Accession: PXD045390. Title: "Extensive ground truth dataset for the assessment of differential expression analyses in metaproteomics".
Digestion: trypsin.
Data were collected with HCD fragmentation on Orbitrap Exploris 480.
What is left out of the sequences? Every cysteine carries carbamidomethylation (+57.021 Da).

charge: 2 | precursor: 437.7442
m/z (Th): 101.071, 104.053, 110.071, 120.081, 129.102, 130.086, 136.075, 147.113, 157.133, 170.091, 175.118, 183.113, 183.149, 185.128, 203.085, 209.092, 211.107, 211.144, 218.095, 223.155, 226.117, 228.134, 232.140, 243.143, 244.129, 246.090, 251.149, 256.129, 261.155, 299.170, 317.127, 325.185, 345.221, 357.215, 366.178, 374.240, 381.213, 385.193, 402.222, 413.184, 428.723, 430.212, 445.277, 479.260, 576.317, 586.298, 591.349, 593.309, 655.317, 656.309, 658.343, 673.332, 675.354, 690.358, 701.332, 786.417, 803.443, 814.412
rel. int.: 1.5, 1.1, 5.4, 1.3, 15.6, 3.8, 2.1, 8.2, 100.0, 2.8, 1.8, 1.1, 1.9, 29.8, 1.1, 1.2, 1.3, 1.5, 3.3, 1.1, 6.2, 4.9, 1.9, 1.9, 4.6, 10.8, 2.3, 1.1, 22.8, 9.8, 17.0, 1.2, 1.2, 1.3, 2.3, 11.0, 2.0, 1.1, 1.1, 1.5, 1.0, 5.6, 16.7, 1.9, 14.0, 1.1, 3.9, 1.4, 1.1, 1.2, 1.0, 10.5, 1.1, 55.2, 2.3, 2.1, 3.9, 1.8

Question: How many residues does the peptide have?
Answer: It contains 8 residues.

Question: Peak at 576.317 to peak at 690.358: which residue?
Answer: The residue matching the gap of 114.041 is asparagine (N), residue mass 114.043.

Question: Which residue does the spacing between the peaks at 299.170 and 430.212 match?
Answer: The gap comes to 131.042. The residue that fits is methionine (M), residue mass 131.040.

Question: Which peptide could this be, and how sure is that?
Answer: ALNMAINK
Confidence: high
Alternatives: none in contention

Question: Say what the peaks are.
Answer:
* 157.133 = a2
* 690.358 = y6
* 185.128 = b2
* 261.155 = y2
* 317.127 = int NMA
* 445.277 = y4
* 129.102 = y1-H2O
* 576.317 = y5
* 374.240 = y3
* 246.090 = int NM
* 673.332 = y6-NH3
* 299.170 = b3
* 147.113 = y1
* 430.212 = b4
* 228.134 = int LN
* 244.129 = y2-NH3
* 803.443 = y7
* 130.086 = y1-NH3
* 218.095 = int NM-CO
* 786.417 = y7-NH3
* 243.143 = y2-H2O
* 413.184 = b4-NH3
* 357.215 = y3-NH3
* 402.222 = y7^2
* 203.085 = int MA
* 104.053 = M immonium
Further peaks fit a co-eluting peptide: HLDLNKPIYAK, 3+, precursor 437.92. Ions: b2 251.149, b3 366.178, y3 381.213, b4 479.260, y5 591.349